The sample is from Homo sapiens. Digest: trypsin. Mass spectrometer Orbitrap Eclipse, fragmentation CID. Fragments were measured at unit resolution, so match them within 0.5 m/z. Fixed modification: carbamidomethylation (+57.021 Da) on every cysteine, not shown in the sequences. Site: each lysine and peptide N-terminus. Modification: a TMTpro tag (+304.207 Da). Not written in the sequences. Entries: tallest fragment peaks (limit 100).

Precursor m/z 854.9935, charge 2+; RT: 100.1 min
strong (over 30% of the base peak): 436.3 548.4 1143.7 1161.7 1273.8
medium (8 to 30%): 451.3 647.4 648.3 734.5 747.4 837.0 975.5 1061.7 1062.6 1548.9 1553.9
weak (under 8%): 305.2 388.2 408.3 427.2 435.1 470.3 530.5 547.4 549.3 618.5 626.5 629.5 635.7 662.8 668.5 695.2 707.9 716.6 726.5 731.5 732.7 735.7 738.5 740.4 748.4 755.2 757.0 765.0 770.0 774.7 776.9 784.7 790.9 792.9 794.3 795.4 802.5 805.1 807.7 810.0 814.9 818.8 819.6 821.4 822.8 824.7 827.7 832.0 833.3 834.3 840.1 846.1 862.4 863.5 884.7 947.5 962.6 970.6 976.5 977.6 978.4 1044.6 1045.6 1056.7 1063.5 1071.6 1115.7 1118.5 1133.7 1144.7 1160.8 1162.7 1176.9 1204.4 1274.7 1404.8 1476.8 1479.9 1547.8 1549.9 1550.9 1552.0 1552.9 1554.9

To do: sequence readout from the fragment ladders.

The precursor's neutral mass is 1707.972 Da, given m/z 854.9935 and charge 2+.

y series read C-terminus first; origin at water plus a proton (19.018):
y1 451.3: +432.3 = K(+304.21)
y2 548.4: +97.1 = P
y3 647.4: +99.0 = V
y4 734.5: +87.1 = S
y6 962.6: +228.1 = a gap (could be D + L/I, or E + V, or M + P, or N + N, in either order)
y7 1061.7: +99.1 = V
y9 1273.8: +212.1 = a gap (could be D + P, or L/I + V, in either order)
Last y ion to whole peptide (MH+): 435.2 = M with the terminal +304.21

b series, N-terminal residue first, counted from a proton (1.007):
b1 436.3: +435.3 = M with the terminal +304.21
b3 648.3: +212.0 = a gap (could be D + P, or L/I + V, in either order)
b4 747.4: +99.1 = V
b5 862.4: +115.0 = D
b6 975.5: +113.1 = L/I
b7 1062.6: +87.1 = S
b8 1161.7: +99.1 = V
From the final b ion to the full peptide (MH+, water subtracted): 529.3 = a gap (could be K(+304.21) + P, in either order)

Together the steps give M(212.0 Da)VDLSVPK, with each open stretch written as its mass. Mass does not tell L from I, so L stands for either.

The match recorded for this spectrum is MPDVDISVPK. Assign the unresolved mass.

212.0: PD, 212.080 by calculation
Peptide mass: 1707.973 Da (calculated).

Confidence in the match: 0.99
Ion assignments:
| m/z | ion |
|---|---|
| 408.3 | a1 |
| 436.3 | b1 |
| 451.3 | y1 |
| 548.4 | y2 |
| 549.3 | y2 isotope |
| 647.4 | y3 |
| 648.3 | b3 |
| 734.5 | y4 |
| 735.7 | y4 isotope |
| 747.4 | b4 |
| 748.4 | b4 isotope |
| 862.4 | b5 |
| 863.5 | b5 isotope |
| 962.6 | y6 |
| 975.5 | b6 |
| 976.5 | b6 isotope |
| 1061.7 | y7 |
| 1062.6 | b7 |
| 1063.5 | b7 isotope |
| 1133.7 | a8 |
| 1143.7 | b8-H2O |
| 1144.7 | b8-H2O isotope |
| 1161.7 | b8 |
| 1162.7 | b8 isotope |
| 1273.8 | y9 |
| 1274.7 | y9 isotope |